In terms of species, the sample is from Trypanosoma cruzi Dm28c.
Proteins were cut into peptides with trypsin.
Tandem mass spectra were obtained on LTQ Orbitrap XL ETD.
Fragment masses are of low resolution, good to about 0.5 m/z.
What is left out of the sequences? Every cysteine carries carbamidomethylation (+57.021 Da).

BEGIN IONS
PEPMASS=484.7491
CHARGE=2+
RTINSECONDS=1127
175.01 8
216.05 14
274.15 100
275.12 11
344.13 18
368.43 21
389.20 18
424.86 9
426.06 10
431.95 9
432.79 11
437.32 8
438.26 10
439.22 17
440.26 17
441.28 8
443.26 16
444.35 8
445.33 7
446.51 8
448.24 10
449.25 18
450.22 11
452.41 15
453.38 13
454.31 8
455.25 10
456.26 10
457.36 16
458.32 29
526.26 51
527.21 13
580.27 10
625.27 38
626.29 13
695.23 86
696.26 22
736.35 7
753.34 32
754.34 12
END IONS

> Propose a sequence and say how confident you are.
  SQQVHDVR (prob. 99%)

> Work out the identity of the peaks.
y1 at 175.01, b2 at 216.05, y2 at 274.15, b3 at 344.13, y3 at 389.20, b4 at 443.26, y4 at 526.26, y4 iso1 at 527.21, b5 at 580.27, y5 at 625.27, y5 iso1 at 626.29, b6 at 695.23, b6 iso1 at 696.26, y6-17 at 736.35, y6 at 753.34, y6 iso1 at 754.34

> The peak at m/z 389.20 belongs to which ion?
The signal at m/z 389.20 is annotated y3: the last 3 residues (DVR), charge 1+.

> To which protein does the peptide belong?
Large ribosomal subunit protein uL10 (P26796), residues 35 to 42 (other genes whose proteins hold it: 4).